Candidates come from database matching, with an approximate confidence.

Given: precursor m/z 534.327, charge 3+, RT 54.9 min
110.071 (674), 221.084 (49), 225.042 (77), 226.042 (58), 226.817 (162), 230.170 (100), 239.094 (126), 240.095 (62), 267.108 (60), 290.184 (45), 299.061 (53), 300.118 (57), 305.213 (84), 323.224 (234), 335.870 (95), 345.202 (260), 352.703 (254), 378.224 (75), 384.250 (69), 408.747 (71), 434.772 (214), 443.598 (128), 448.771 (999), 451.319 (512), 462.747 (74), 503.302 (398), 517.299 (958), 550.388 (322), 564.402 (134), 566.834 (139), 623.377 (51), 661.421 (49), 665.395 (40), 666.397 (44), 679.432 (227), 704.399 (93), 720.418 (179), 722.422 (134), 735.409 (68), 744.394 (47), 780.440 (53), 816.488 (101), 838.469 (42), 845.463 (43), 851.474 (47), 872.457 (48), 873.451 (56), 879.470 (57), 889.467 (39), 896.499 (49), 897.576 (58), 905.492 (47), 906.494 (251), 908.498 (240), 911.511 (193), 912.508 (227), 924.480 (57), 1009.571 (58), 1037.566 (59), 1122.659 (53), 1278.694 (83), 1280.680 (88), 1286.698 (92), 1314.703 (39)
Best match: [TMTpro]-RGADGYLLK[TMTpro] (95%)
PTMs: a TMTpro tag on the N-terminus and a TMTpro tag on K9; Neutral mass: 1599.959 Da; Residues the ladder does not order: R1-D4, G5-Y6
Peak labels: whole tag at 305.213 | b4^2 at 352.703 | y1 at 451.319 | b6^2 at 462.747 | y2 at 564.402 | b4 at 704.399 | b5-NH3 at 744.394 | y5 at 897.576 | b6 at 924.480 | a7 at 1009.571 | b7 at 1037.566

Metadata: Enzymatic digestion was performed using trypsin. Instrument for these spectra: Orbitrap Fusion Lumos.